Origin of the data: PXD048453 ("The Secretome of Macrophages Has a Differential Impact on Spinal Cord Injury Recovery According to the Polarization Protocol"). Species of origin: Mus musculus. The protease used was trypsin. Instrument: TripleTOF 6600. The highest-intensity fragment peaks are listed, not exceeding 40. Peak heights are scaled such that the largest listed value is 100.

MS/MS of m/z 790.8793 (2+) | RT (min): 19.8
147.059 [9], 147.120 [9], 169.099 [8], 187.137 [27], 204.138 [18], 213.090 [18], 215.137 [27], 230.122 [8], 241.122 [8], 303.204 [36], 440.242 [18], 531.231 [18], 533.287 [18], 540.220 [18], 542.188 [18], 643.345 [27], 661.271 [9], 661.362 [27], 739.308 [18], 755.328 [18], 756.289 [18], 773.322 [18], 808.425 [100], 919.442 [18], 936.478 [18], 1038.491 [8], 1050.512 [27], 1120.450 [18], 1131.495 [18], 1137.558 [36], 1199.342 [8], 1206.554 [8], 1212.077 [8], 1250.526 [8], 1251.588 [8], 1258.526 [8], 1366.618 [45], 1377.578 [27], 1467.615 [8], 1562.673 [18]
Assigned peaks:
204.138  y2
303.204  y3
533.287  y5
661.362  y6
808.425  y7
936.478  y8
1050.512  y9
1137.558  y10
1251.588  y11
1366.618  y12
1467.615  y13
215.137  b2
531.231  b5
773.322  b7
1377.578  b12
643.345  y6-H2O
919.442  y8-NH3
755.328  b7-H2O
756.289  b7-NH3
1131.495  b10-H2O
187.137  a2
Interpretation: LTDNSNQFQTEVGK
Confidence in the match: 99%
Alternative assignments: none close
Mods: none | Molecular formula: C66H105N19O26 | Calculated monoisotopic mass: 1579.7478 Da | Precursor error: -2.4 ppm | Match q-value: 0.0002 | Protein's organism: Mus musculus